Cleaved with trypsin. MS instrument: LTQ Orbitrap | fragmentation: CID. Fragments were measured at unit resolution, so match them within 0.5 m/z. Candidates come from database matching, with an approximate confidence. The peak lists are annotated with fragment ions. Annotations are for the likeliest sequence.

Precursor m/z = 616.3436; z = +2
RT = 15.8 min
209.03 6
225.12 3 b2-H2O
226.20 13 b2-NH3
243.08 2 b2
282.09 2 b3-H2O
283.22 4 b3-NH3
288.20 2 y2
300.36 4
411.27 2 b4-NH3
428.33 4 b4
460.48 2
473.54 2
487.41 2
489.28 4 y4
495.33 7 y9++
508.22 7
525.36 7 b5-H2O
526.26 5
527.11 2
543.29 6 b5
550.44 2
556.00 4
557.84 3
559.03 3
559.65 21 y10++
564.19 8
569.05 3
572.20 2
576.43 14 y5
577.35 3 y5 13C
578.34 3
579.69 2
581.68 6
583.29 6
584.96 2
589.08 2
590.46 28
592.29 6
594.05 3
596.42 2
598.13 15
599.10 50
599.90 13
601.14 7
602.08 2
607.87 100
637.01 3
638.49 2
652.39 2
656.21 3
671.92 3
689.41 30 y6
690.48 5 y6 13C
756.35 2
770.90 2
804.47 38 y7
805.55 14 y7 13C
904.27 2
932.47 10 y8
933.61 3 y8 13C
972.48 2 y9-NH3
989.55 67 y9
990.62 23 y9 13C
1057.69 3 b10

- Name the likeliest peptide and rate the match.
  NKGKDLSSNLR (0.99)

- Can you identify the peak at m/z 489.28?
  m/z 489.28 corresponds to y4, i.e. the last 4 residues (SNLR), charge 1+.